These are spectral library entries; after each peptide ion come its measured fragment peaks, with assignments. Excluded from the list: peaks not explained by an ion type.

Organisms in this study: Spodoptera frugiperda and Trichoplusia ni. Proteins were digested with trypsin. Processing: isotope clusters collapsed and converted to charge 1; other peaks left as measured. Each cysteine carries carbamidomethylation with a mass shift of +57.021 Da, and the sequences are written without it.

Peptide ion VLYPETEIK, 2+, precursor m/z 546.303
> 129.10|34.2 (y1-H2O)
> 130.09|20.5 (y1-NH3)
> 136.08|100.0 (Y immonium)
> 147.11|32.5 (y1)
> 185.17|93.1 (a2)
> 199.11|5.4 (int. PE-CO)
> 213.16|52.1 (b2)
> 227.10|15.9 (int. PE)
> 231.10|7.8 (int. ET)
> 260.20|19.3 (y2)
> 310.14|6.7 (int. PET-H2O)
> 328.15|10.4 (int. PET)
> 344.18|4.5 (int. TEI)
> 371.23|5.6 (y3-H2O)
> 389.24|3.8 (y3)
> 457.19|32.4 (int. PETE)
> 490.29|17.6 (y4)
> 570.28|11.4 (int. PETEI)
> 619.33|7.9 (y5)
> 698.37|3.6 (y6-H2O)
> 716.38|86.1 (y6)
> 879.45|23.5 (y7)
ID confidence: 0.99

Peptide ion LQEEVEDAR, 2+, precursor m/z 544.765
> 112.09|1.6 (R-NH3 immonium)
> 157.11|1.2 (y1-H2O)
> 158.09|5.5 (y1-NH3)
> 175.12|15.7 (y1)
> 214.15|3.0 (a2)
> 225.12|19.9 (b2-NH3)
> 229.13|3.6 (y2-NH3)
> 230.11|2.8 (int. QE-CO)
> 240.10|3.1 (int. QE-H2O)
> 241.08|9.0 (int. EE-H2O)
> 242.15|28.8 (b2)
> 245.08|2.0 (int. ED)
> 246.16|100.0 (y2)
> 258.11|4.6 (int. QE)
> 259.09|4.6 (int. EE)
> 340.15|3.8 (int. EEV-H2O)
> 354.16|1.4 (b3-NH3)
> 358.16|2.6 (int. EEV)
> 361.18|15.0 (y3)
> 369.14|2.1 (int. QEE-H2O)
> 371.19|4.2 (b3)
> 387.15|1.9 (int. QEE)
> 472.21|2.2 (y4-H2O)
> 473.20|2.5 (y4-NH3)
> 490.23|15.8 (y4)
> 589.29|24.0 (y5)
> 700.33|6.5 (y6-H2O)
> 718.34|26.6 (y6)
> 829.37|14.5 (y7-H2O)
> 847.38|85.6 (y7)
> 957.43|15.0 (y8-H2O)
> 958.41|23.8 (y8-NH3)
> 975.44|4.7 (y8)
ID confidence: 0.99

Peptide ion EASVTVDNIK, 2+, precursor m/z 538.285
> 129.10|25.5 (y1-H2O)
> 130.09|16.8 (y1-NH3)
> 147.11|27.7 (y1)
> 173.09|52.9 (a2)
> 183.08|30.3 (b2-H2O)
> 201.09|22.8 (b2)
> 260.20|11.8 (y2)
> 270.11|29.1 (b3-H2O)
> 270.14|8.6 (int. SVT-H2O)
> 288.12|8.4 (b3)
> 288.16|8.2 (int. SVT)
> 316.15|6.9 (int. TVD)
> 329.15|13.5 (int. VDN)
> 357.21|7.5 (y3-NH3)
> 374.24|20.8 (y3)
> 430.19|19.6 (int. TVDN)
> 470.22|7.8 (b5-H2O)
> 472.24|8.9 (y4-NH3)
> 489.27|40.9 (y4)
> 588.34|34.5 (y5)
> 689.38|100.0 (y6)
> 788.45|14.3 (y7)
> 857.48|5.8 (y8-H2O)
> 875.48|14.9 (y8)
ID confidence: 0.99

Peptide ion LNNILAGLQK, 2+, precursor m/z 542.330
> 129.10|31.6 (y1-H2O)
> 130.09|12.2 (y1-NH3)
> 147.11|22.7 (y1)
> 200.14|37.8 (a2)
> 211.11|35.6 (b2-NH3)
> 228.13|100.0 (b2)
> 242.15|33.7 (int. LAG)
> 257.16|21.9 (y2-H2O)
> 258.14|39.8 (y2-NH3)
> 275.17|30.8 (y2)
> 325.15|27.3 (b3-NH3)
> 341.22|9.0 (int. NIL)
> 342.18|59.1 (b3)
> 355.23|12.1 (int. ILAG)
> 370.21|8.3 (int. AGLQ)
> 388.26|12.6 (y3)
> 427.27|6.8 (y4-H2O)
> 445.28|47.3 (y4)
> 516.31|66.2 (y5)
> 629.40|99.3 (y6)
> 639.38|7.8 (b6)
> 679.38|13.0 (b7-NH3)
> 742.48|21.1 (y7)
> 856.53|29.5 (y8)
> 953.54|6.1 (y9-NH3)
> 970.56|13.0 (y9)
ID confidence: 0.99

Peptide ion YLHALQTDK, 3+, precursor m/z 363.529
> 110.07|90.8 (H immonium)
> 129.10|93.6 (y1-H2O)
> 130.09|26.0 (y1-NH3)
> 136.08|100.0 (Y immonium)
> 147.11|28.4 (y1)
> 234.12|7.2 (b4-H2O²⁺)
> 249.16|6.4 (a2)
> 262.14|8.5 (y2)
> 322.19|11.3 (int. LHA)
> 397.71|5.3 (y7-H2O²⁺)
> 414.21|15.9 (b3)
> 474.22|12.2 (y4-NH3)
> 485.25|8.4 (b4)
> 658.34|4.8 (y6-NH3)
> 675.36|11.0 (y6)
> 795.40|9.3 (y7-NH3)
> 812.42|14.3 (y7)
ID confidence: 0.99